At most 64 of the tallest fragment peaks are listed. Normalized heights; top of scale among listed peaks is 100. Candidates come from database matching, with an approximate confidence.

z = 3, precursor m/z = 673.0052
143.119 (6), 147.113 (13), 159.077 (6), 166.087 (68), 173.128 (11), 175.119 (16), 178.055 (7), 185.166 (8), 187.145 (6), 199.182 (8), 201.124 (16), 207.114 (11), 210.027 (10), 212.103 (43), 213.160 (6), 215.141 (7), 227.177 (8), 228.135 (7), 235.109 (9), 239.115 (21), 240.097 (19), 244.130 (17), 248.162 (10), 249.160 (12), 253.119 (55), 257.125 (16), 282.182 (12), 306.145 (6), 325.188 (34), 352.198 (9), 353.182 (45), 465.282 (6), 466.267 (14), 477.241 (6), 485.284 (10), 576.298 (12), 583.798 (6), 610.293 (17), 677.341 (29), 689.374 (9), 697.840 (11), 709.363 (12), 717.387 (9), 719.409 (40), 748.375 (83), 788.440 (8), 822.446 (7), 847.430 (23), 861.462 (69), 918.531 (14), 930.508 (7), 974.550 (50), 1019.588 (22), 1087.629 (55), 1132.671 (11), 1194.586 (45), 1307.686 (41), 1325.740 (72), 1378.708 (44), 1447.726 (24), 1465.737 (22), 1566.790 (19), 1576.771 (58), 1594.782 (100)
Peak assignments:
166.087 → y(1)
173.128 → a(2)
201.124 → b(2)
235.109 → y(2)-H2O
244.130 → internal ATA
253.119 → y(2)
282.182 → b(3)-H2O
306.145 → y(3)-H2O
847.430 → b(16)++
1194.586 → b(11)
1378.708 → b(13)
1447.726 → b(14)-H2O
1465.737 → b(14)
1566.790 → a(15)
1576.771 → b(15)-H2O
1594.782 → b(15)
Call: LSVATADNRHEIASEVASF
Probability correct: 0.99
Other contenders: none found
Elemental formula: C86H137N25O31; Matched intensity: 36%; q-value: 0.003; Protein's organism: Saccharomyces cerevisiae

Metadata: Species in the dataset: Chlamydomonas reinhardtii and Saccharomyces cerevisiae. Recorded for this sample: material: cell lysate; medium: full medium with 2% glucose; extract: GFP-Trap co-immunoprecipitation, on-bead tryptic digest. Digestion protease: trypsin. The experiment used Q Exactive HF as its mass spectrometer. Fragment peaks have been charge-reduced to 1+ wherever their charge could be determined.